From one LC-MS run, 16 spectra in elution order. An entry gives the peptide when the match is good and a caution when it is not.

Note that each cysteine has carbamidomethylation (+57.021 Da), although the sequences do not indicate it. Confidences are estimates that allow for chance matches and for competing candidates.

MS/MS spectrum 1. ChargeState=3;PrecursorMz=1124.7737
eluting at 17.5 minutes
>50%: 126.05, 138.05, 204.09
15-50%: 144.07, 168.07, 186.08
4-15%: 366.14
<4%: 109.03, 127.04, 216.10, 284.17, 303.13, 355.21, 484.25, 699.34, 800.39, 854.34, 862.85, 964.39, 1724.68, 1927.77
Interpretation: TNSCCSTNTSQEAHK plus an N-glycan near 1648 Da; its composition is open
Est. probability: 0.90
Annotation: 138.05 -> HexNAc fragment | 144.07 -> HexNAc fragment | 168.07 -> HexNAc-2H2O | 186.08 -> HexNAc-H2O | 204.09 -> HexNAc | 216.10 -> b2 | 284.17 -> y2 | 303.13 -> b3 | 355.21 -> y3 | 366.14 -> HexHexNAc | 484.25 -> y4 | 699.34 -> y6 | 800.39 -> y7 | 862.85 -> Y0++ | 964.39 -> Y1++ | 1724.68 -> Y0 | 1927.77 -> Y1

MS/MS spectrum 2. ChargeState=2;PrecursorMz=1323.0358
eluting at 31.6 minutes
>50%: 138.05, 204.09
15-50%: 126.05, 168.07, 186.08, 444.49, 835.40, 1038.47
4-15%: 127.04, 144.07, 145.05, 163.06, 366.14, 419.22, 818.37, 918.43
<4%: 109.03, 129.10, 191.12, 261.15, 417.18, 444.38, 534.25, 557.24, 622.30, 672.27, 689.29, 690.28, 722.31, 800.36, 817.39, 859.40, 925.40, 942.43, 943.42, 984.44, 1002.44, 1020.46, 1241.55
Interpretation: IGMDGTNK plus an N-glycan near 1810 Da; its composition is open
Est. probability: 0.90
Annotation: 129.10 -> y1-H2O | 138.05 -> HexNAc fragment | 144.07 -> HexNAc fragment | 168.07 -> HexNAc-2H2O | 186.08 -> HexNAc-H2O | 204.09 -> HexNAc | 261.15 -> y2 | 366.14 -> HexHexNAc | 417.18 -> b4 | 419.22 -> y4 | 534.25 -> y5 | 557.24 -> b6-H2O | 672.27 -> b7-NH3 | 689.29 -> b7 | 722.31 -> y7 | 835.40 -> Y0 | 1038.47 -> Y1 | 1241.55 -> Y2

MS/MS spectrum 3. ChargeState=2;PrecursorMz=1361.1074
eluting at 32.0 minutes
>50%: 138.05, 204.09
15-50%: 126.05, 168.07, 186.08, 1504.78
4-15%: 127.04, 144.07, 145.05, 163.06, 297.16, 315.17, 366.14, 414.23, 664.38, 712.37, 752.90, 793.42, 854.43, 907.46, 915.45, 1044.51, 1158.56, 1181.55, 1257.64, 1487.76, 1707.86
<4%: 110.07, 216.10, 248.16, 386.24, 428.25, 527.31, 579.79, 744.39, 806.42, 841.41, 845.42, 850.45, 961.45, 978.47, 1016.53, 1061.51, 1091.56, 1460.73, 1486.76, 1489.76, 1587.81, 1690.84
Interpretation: VSQVLHEGGHN(HexNAc2Hex5)VTK
Est. probability: 0.90
PTMs: an N-glycan of composition HexNAc2Hex5 on N11; Theoretical neutral mass: 2720.2023 Da; Explained intensity: 80%
Annotation: 110.07 -> imm(H) | 138.05 -> HexNAc fragment | 144.07 -> HexNAc fragment | 168.07 -> HexNAc-2H2O | 186.08 -> HexNAc-H2O | 204.09 -> HexNAc | 216.10 -> int SQ | 248.16 -> y2 | 297.16 -> b3-H2O | 315.17 -> b3 | 366.14 -> HexHexNAc | 386.24 -> a4 | 414.23 -> b4 | 428.25 -> int SQVL | 579.79 -> b11++ | 664.38 -> b6 | 712.37 -> y7 | 752.90 -> Y0++ | 793.42 -> b7 | 841.41 -> y8 | 854.43 -> Y1++ | 907.46 -> b9 | 961.45 -> y9-NH3 | 978.47 -> y9 | 1016.53 -> a10 | 1044.51 -> b10 | 1091.56 -> y10 | 1158.56 -> b11 | 1257.64 -> b12 | 1504.78 -> Y0 | 1707.86 -> Y1

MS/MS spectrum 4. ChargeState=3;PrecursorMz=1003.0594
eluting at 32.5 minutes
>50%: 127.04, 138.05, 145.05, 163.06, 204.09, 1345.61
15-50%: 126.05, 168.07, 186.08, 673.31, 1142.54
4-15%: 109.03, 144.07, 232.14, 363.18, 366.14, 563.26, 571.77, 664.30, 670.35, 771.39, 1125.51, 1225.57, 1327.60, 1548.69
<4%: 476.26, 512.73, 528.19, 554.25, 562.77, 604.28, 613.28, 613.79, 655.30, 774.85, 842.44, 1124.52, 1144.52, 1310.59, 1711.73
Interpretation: EGN(HexNAc2Hex9)ATGHLMGR
Est. probability: 0.90
PTMs: an N-glycan of composition HexNAc2Hex9 on N3; Theoretical neutral mass: 3006.1640 Da; Explained intensity: 58%; Organism: Mus musculus
Annotation: 138.05 -> HexNAc fragment | 144.07 -> HexNAc fragment | 168.07 -> HexNAc-2H2O | 186.08 -> HexNAc-H2O | 204.09 -> HexNAc | 232.14 -> y2 | 363.18 -> y3 | 366.14 -> HexHexNAc | 476.26 -> y4 | 528.19 -> Hex2HexNAc | 571.77 -> Y0++ | 670.35 -> y6 | 673.31 -> Y1++ | 771.39 -> y7 | 774.85 -> Y2++ | 842.44 -> y8 | 1142.54 -> Y0 | 1345.61 -> Y1 | 1548.69 -> Y2

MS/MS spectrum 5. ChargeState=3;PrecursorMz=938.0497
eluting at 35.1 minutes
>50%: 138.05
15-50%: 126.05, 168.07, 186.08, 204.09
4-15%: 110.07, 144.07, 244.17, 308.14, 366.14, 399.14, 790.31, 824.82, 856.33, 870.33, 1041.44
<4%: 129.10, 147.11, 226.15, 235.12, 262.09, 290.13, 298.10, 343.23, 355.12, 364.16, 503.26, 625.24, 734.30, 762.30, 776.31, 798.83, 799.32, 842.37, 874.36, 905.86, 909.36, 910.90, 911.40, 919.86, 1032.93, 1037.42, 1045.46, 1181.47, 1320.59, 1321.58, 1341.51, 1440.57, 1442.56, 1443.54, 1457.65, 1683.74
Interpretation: TCHPEHFQCTSGHCVPK with O-linked sugar of composition HexNAc2Hex2 (+730.264 Da); the site is not settled
Est. probability: 0.90
Annotation: 110.07 -> imm(H) | 129.10 -> y1-H2O | 138.05 -> HexNAc fragment | 144.07 -> HexNAc fragment | 147.11 -> y1 | 168.07 -> HexNAc-2H2O | 186.08 -> HexNAc-H2O | 204.09 -> HexNAc | 226.15 -> y2-H2O | 235.12 -> int HP | 244.17 -> y2 | 262.09 -> b2 | 298.10 -> int CH | 343.23 -> y3 | 364.16 -> int HPE | 366.14 -> HexHexNAc | 399.14 -> b3 | 503.26 -> y4 | 625.24 -> b5 | 734.30 -> a6 | 762.30 -> b6 | 790.31 -> b13++ | 799.32 -> int PEHFQC | 842.37 -> y14++ | 870.33 -> b14++ | 909.36 -> b7 | 910.90 -> y15++ | 911.40 -> y15++ M+1 | 919.86 -> b15++ | 1037.42 -> b8 | 1041.44 -> Y0++ | 1045.46 -> y9 | 1320.59 -> y11 | 1442.56 -> b12 | 1457.65 -> y12 | 1683.74 -> y14

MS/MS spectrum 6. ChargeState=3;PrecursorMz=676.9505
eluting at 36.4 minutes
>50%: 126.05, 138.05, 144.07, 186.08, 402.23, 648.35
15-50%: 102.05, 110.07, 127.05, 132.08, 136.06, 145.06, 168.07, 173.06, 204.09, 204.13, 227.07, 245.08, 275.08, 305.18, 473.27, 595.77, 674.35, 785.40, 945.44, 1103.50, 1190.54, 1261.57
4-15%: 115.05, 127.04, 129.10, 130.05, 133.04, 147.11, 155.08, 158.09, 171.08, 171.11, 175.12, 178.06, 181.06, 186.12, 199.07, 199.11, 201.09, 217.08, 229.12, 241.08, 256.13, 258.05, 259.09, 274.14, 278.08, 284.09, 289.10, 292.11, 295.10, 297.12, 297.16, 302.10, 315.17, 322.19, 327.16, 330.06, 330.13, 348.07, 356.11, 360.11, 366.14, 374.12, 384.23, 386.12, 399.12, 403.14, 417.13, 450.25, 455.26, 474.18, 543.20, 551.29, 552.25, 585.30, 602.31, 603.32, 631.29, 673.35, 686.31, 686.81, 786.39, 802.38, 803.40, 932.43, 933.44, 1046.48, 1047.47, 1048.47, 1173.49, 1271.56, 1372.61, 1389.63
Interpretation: no confident match

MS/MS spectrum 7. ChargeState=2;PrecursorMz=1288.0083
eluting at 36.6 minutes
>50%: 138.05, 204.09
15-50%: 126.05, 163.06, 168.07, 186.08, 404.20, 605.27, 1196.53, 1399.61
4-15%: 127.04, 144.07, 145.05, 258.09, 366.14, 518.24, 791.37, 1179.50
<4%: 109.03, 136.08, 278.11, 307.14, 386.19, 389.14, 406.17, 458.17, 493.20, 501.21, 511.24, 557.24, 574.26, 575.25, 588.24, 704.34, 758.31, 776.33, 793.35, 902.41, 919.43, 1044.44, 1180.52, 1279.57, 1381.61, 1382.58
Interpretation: YN(HexNAc2Hex6)QSVSNPCK
Est. probability: 0.90
PTMs: an N-glycan of composition HexNAc2Hex6 on N2; Theoretical neutral mass: 2574.0049 Da; Explained intensity: 79%; Organism: Mus musculus
Annotation: 136.08 -> imm(Y) | 138.05 -> HexNAc fragment | 144.07 -> HexNAc fragment | 168.07 -> HexNAc-2H2O | 186.08 -> HexNAc-H2O | 204.09 -> HexNAc | 258.09 -> int PC | 278.11 -> b2 | 307.14 -> y2 | 366.14 -> HexHexNAc | 386.19 -> y3-H2O | 389.14 -> b3-NH3 | 404.20 -> y3 | 406.17 -> b3 | 493.20 -> b4 | 501.21 -> y4-NH3 | 518.24 -> y4 | 574.26 -> b5-H2O | 575.25 -> b5-NH3 | 588.24 -> y5-NH3 | 605.27 -> y5 | 704.34 -> y6 | 776.33 -> b7-NH3 | 791.37 -> y7 | 793.35 -> b7 | 902.41 -> y8-NH3 | 919.43 -> y8 | 1196.53 -> Y0 | 1399.61 -> Y1

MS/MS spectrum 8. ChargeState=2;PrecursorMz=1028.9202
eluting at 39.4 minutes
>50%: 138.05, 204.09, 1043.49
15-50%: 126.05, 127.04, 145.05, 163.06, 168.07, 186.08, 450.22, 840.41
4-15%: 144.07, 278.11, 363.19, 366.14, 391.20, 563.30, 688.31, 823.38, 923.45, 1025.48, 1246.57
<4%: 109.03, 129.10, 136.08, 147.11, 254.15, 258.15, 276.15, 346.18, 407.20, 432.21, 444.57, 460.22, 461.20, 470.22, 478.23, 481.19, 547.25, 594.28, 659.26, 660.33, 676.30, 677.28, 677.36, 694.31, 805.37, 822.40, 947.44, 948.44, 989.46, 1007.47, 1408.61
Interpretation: YN(HexNAc2Hex5)ISSEK
Est. probability: 0.90
PTMs: an N-glycan of composition HexNAc2Hex5 on N2; Theoretical neutral mass: 2055.8254 Da; Explained intensity: 75%; Organism: Mus musculus
Annotation: 129.10 -> y1-H2O | 136.08 -> imm(Y) | 138.05 -> HexNAc fragment | 144.07 -> HexNAc fragment | 147.11 -> y1 | 168.07 -> HexNAc-2H2O | 186.08 -> HexNAc-H2O | 204.09 -> HexNAc | 258.15 -> y2-H2O | 276.15 -> y2 | 278.11 -> b2 | 363.19 -> y3 | 366.14 -> HexHexNAc | 391.20 -> b3 | 432.21 -> y4-H2O | 450.22 -> y4 | 460.22 -> b4-H2O | 461.20 -> b4-NH3 | 478.23 -> b4 | 547.25 -> b5-H2O | 563.30 -> y5 | 676.30 -> b6-H2O | 677.28 -> b6-NH3 | 694.31 -> b6 | 840.41 -> Y0 | 1043.49 -> Y1 | 1246.57 -> Y2 | 1408.61 -> Y3

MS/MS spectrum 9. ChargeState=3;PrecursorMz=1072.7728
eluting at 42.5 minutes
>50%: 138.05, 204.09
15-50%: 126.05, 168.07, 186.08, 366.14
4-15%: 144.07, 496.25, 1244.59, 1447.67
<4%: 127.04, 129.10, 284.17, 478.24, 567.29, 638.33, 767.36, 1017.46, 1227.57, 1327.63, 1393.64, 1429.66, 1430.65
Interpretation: NLSYEAAPDHK plus an N-glycan near 1972 Da; its composition is open
Est. probability: 0.90
Annotation: 129.10 -> y1-H2O | 138.05 -> HexNAc fragment | 144.07 -> HexNAc fragment | 168.07 -> HexNAc-2H2O | 186.08 -> HexNAc-H2O | 204.09 -> HexNAc | 284.17 -> y2 | 366.14 -> HexHexNAc | 478.24 -> y4-H2O | 496.25 -> y4 | 567.29 -> y5 | 638.33 -> y6 | 767.36 -> y7 | 1017.46 -> y9 | 1244.59 -> Y0 | 1447.67 -> Y1

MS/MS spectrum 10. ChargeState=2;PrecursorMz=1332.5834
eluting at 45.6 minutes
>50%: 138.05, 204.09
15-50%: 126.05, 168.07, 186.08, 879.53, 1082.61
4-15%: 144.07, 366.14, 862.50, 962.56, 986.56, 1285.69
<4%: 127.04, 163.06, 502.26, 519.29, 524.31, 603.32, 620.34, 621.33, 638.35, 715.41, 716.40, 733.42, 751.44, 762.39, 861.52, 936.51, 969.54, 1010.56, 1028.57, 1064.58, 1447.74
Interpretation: KLN(HexNAc4Hex6)YTLK
Est. probability: 0.90
PTMs: an N-glycan of composition HexNAc4Hex6 on N3; Theoretical neutral mass: 2663.1570 Da; Explained intensity: 84%; Organism: Mus musculus
Annotation: 138.05 -> HexNAc fragment | 144.07 -> HexNAc fragment | 168.07 -> HexNAc-2H2O | 186.08 -> HexNAc-H2O | 204.09 -> HexNAc | 366.14 -> HexHexNAc | 502.26 -> b4-NH3 | 519.29 -> b4 | 524.31 -> y4 | 603.32 -> b5-NH3 | 620.34 -> b5 | 621.33 -> y5-NH3 | 638.35 -> y5 | 715.41 -> b6-H2O | 716.40 -> b6-NH3 | 733.42 -> b6 | 751.44 -> y6 | 879.53 -> Y0 | 1082.61 -> Y1 | 1285.69 -> Y2 | 1447.74 -> Y3

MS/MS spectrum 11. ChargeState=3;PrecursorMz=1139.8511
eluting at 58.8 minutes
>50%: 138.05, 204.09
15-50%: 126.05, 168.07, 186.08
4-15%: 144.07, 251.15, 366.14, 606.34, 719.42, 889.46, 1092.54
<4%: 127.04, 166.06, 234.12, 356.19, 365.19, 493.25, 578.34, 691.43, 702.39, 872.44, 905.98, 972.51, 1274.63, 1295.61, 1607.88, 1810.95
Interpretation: LHNQLLPNTTTVEK plus an N-glycan near 1810 Da; its composition is open
Est. probability: 0.90
Annotation: 138.05 -> HexNAc fragment | 144.07 -> HexNAc fragment | 168.07 -> HexNAc-2H2O | 186.08 -> HexNAc-H2O | 204.09 -> HexNAc | 251.15 -> b2 | 356.19 -> int NQL | 365.19 -> b3 | 366.14 -> HexHexNAc | 493.25 -> b4 | 578.34 -> a5 | 606.34 -> b5 | 691.43 -> a6 | 702.39 -> b6-NH3 | 719.42 -> b6 | 872.44 -> y8-NH3 | 889.46 -> y8 | 905.98 -> Y1++ | 1607.88 -> Y0 | 1810.95 -> Y1

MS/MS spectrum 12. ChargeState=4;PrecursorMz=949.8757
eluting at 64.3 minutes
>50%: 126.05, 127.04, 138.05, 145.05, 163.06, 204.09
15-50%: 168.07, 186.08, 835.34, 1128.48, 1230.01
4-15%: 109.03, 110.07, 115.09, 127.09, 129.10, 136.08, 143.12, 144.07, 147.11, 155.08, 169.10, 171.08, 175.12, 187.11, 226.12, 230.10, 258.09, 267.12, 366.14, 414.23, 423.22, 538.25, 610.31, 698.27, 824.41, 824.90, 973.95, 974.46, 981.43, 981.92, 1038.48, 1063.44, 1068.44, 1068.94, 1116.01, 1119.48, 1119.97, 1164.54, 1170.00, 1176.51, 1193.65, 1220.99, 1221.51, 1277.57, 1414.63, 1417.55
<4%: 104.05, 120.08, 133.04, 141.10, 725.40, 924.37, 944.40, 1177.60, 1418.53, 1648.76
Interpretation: MYN(HexNAc2Hex7)CTATHTLLDHCDFEK
Est. probability: 0.90
PTMs: an N-glycan of composition HexNAc2Hex7 on N3; Theoretical neutral mass: 3795.4731 Da; Explained intensity: 50%; Organism: Mus musculus
Annotation: 104.05 -> imm(M) | 110.07 -> imm(H) | 120.08 -> imm(F) | 129.10 -> y1-H2O | 133.04 -> imm(C(cam)) | 136.08 -> imm(Y) | 138.05 -> HexNAc fragment | 144.07 -> HexNAc fragment | 147.11 -> y1 | 168.07 -> HexNAc-2H2O | 186.08 -> HexNAc-H2O | 204.09 -> HexNAc | 267.12 -> a2 | 366.14 -> HexHexNAc | 423.22 -> y3 | 538.25 -> y4 | 698.27 -> y5 | 835.34 -> y6 | 981.43 -> y16++ | 1063.44 -> y8 | 1128.48 -> Y0++ | 1176.51 -> y9 | 1230.01 -> Y1++ | 1277.57 -> y10 | 1414.63 -> y11

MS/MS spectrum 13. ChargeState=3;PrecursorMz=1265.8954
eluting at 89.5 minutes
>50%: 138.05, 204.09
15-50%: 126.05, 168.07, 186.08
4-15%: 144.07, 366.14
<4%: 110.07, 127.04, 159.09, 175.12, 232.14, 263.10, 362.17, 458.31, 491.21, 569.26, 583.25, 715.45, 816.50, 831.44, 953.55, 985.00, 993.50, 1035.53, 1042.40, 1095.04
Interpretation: DFVEIWENHTSGILLGR plus an N-glycan near 1810 Da; its composition is open
Est. probability: 0.90
Annotation: 110.07 -> imm(H) | 138.05 -> HexNAc fragment | 144.07 -> HexNAc fragment | 159.09 -> imm(W) | 168.07 -> HexNAc-2H2O | 175.12 -> y1 | 186.08 -> HexNAc-H2O | 204.09 -> HexNAc | 232.14 -> y2 | 263.10 -> b2 | 362.17 -> b3 | 366.14 -> HexHexNAc | 458.31 -> y4 | 491.21 -> b4 | 715.45 -> y7 | 816.50 -> y8 | 953.55 -> y9 | 993.50 -> Y0++ | 1095.04 -> Y1++

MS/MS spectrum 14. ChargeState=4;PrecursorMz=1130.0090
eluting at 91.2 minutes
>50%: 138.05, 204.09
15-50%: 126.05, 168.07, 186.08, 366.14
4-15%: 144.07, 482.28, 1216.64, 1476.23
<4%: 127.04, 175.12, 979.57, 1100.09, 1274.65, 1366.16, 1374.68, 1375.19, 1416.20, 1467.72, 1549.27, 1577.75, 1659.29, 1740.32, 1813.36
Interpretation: no reliable match

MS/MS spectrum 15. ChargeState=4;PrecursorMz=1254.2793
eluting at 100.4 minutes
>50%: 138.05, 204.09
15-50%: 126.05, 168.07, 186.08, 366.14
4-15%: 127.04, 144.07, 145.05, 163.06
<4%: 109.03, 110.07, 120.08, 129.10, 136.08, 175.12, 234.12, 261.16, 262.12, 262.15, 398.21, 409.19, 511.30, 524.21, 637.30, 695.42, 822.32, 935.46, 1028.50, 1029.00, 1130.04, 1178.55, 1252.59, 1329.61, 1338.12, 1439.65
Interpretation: DSGFFMHFNTSILNEGATAMLESR with an N-glycan of about 2337 Da, composition not settled, taking the precursor as the M+2 isotope peak
Est. probability: 0.90
Annotation: 110.07 -> imm(H) | 120.08 -> imm(F) | 138.05 -> HexNAc fragment | 144.07 -> HexNAc fragment | 168.07 -> HexNAc-2H2O | 175.12 -> y1 | 186.08 -> HexNAc-H2O | 204.09 -> HexNAc | 234.12 -> int FN-CO | 262.12 -> int FN | 262.15 -> y2 | 366.14 -> HexHexNAc | 822.32 -> b7 | 935.46 -> y9 | 1178.55 -> y11 | 1338.12 -> Y0++ | 1439.65 -> Y1++

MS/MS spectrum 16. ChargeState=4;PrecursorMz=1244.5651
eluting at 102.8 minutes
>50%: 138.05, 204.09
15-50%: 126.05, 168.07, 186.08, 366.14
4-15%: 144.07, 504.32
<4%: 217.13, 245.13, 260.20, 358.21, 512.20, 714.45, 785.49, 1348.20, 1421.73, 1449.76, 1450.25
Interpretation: SNVTRPSEFNYIWIAPIPFLK, glycosylated (about 2483 Da of glycan, composition uncertain)
Est. probability: 0.90
Annotation: 138.05 -> HexNAc fragment | 144.07 -> HexNAc fragment | 168.07 -> HexNAc-2H2O | 186.08 -> HexNAc-H2O | 204.09 -> HexNAc | 217.13 -> int PF-CO | 245.13 -> int PF | 260.20 -> y2 | 358.21 -> int IPF | 366.14 -> HexHexNAc | 504.32 -> y4 | 512.20 -> HexHexNAcFuc | 714.45 -> y6 | 785.49 -> y7 | 1348.20 -> Y1++ | 1449.76 -> Y2++ | 1450.25 -> Y2++ M+1

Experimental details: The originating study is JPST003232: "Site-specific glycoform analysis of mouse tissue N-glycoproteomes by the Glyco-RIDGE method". The sample was sourced from Mus musculus. The sample: material: kidney. Protein cleavage by trypsin. Analysis was carried out on LTQ Orbitrap Velos.